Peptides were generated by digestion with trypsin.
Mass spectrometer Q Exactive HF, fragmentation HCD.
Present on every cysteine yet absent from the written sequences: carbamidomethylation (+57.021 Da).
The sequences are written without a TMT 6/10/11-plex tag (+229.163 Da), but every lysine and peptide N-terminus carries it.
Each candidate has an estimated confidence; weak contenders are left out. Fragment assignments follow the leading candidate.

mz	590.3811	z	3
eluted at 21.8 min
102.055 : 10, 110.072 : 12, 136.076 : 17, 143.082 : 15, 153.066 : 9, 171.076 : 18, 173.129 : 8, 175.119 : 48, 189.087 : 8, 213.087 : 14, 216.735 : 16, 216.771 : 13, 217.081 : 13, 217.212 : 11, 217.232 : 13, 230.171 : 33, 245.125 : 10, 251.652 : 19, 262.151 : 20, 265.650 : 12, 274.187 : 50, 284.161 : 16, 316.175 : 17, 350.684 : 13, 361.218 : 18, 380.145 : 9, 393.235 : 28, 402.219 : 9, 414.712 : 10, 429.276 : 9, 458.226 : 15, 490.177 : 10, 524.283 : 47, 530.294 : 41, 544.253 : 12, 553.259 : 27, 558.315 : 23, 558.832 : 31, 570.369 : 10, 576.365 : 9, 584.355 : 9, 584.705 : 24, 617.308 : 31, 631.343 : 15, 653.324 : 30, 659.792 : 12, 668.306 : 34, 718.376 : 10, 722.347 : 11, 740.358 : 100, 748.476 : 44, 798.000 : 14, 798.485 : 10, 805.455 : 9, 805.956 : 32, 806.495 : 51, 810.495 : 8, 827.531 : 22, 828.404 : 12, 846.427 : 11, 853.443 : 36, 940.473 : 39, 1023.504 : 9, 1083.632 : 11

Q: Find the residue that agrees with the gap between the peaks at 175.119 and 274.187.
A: gap=99.068; residue=valine (V); residue mass=99.068

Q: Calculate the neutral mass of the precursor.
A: Neutral mass: 1768.121 Da; formula: (m/z − 1.00728) × 3.

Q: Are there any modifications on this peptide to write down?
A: No modifications to list.

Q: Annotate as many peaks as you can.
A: 175.119: y1, 274.187: y2, 429.276: y5^2, 1083.632: y7, 748.476: b7^2, 798.000: b8^2, 584.705: p-NH3^3, 102.055: imm. E, 230.171: cleaved tag

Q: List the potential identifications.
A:
1) KVPEKPEVR	0.99

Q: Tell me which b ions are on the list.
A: b7 and b8.

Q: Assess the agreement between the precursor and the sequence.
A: The calculated value is m/z 590.3799, and the resulting error is +2.0 ppm.

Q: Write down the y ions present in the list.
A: y1, y2, y5 and y7.

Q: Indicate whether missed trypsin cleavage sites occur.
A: 1, after K1.